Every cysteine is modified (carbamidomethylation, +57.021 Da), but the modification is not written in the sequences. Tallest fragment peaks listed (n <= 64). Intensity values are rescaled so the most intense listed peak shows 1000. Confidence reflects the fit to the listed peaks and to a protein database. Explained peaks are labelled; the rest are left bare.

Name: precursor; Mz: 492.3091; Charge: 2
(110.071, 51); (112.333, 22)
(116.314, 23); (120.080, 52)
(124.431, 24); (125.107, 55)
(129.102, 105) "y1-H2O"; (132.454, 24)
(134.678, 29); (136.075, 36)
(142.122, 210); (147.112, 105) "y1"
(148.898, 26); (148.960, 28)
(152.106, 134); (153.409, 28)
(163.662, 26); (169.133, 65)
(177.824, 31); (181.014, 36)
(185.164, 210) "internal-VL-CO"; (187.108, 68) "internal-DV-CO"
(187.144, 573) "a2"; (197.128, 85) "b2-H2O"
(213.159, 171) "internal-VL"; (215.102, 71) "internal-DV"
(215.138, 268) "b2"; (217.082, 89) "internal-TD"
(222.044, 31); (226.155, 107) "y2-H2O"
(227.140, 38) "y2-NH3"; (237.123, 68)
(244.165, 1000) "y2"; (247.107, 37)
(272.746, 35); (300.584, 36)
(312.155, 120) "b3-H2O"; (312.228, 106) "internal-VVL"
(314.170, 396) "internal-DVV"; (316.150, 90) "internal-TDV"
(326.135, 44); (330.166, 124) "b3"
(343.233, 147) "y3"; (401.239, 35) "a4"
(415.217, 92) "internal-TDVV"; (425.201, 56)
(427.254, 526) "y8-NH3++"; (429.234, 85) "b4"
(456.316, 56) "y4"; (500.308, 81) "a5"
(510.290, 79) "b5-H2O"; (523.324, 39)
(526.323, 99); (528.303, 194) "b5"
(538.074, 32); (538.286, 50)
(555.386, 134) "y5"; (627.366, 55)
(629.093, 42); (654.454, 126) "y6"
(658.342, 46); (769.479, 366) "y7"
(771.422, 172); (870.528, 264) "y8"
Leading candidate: LTDVVLVPK (99%)
Chemical formula: C46H82N10O13; Mass error: -2.7 ppm; Explained intensity: 77%; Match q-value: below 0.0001; Protein match: Candidate murein polymerase Glycosyltransferase family 51 (Fjoh_0829, A5FLR4); Position in protein: 68-76; Observed mass: 982.604 Da; Residues the ladder does not order: none

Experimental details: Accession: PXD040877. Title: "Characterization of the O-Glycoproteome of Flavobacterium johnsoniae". The sample was taken from Flavobacterium johnsoniae UW101. Sample details: strain: UW101; extract: SDS-PAGE gel bands, trypsin digest. The proteins were cleaved with trypsin. Recorded on Orbitrap Fusion Lumos.